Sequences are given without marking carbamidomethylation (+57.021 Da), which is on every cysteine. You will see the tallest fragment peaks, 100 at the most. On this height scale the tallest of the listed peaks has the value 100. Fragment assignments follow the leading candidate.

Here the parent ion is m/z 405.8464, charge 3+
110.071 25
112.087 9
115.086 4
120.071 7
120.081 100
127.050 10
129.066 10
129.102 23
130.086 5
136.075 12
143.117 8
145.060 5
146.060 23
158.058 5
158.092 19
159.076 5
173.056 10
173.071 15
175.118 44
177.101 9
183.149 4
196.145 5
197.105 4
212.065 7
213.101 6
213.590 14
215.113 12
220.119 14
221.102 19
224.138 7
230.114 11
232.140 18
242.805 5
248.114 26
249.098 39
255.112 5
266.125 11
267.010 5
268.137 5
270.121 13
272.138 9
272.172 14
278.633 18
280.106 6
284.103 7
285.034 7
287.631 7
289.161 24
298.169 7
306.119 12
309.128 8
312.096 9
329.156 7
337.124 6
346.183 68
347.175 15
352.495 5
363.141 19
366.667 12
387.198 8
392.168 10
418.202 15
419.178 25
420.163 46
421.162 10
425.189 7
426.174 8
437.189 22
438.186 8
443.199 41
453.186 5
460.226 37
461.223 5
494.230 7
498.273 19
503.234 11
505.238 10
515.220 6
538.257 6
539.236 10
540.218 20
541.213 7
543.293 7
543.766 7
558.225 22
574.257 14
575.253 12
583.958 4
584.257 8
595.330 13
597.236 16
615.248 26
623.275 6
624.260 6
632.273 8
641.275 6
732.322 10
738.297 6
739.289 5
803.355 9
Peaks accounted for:
mz,ion
110.07,imm H
112.09,imm R-NH3
120.08,imm F
145.06,GD-CO internal
158.09,y1-NH3
173.06,GD internal
175.12,y1
215.11,y2-NH3
232.14,y2
248.11,b2-H2O
249.10,b2-NH3
266.13,b2
272.14,y3-NH3
289.16,y3
306.12,b3-NH3
309.13,HGGG internal
329.16,y4-NH3
346.18,y4
363.14,b4-NH3
419.18,b5-H2O
420.16,b5-NH3
437.19,b5
438.19,y10-H2O++
443.20,y5-NH3
460.23,y5
558.23,y6-NH3
575.25,y6
584.26,b6
615.25,y7-NH3
632.27,y7
641.28,b7
738.30,b8-H2O
Possible peptides:
#1 QHGGGFGDNGGGR, 99%
Calculated mass: 1214.5177 Da | Matched intensity: 54% | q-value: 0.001 | Specificity: one end was not made by the enzyme

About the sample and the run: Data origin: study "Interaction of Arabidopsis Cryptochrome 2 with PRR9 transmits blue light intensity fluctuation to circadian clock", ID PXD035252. Sampled organism(s): Arabidopsis thaliana. Two-week-old PRR9:PRR9-GFP seedlings, 5 h blue light; GFP-Trap immunoprecipitation, on-bead trypsin digestion; 20 cm EASY-Spray C18 nanoLC, 75 min gradient; Orbitrap Fusion Lumos DDA with HCD; Proteome Discoverer 2.4 with phosphorylation as variable modification. The sample: genotype: PRR9:PRR9-GFP transgenic; material: seedlings; treatment: blue light 40 µmol m-2 s-1; time: 5 h blue light from ZT0 (ZT5); medium: MS medium with 3% sucrose; extract: GFP-Trap immunoprecipitation of PRR9-GFP, on-bead trypsin digest. Digest: trypsin. Spectra were recorded on Orbitrap Fusion Lumos using HCD fragmentation.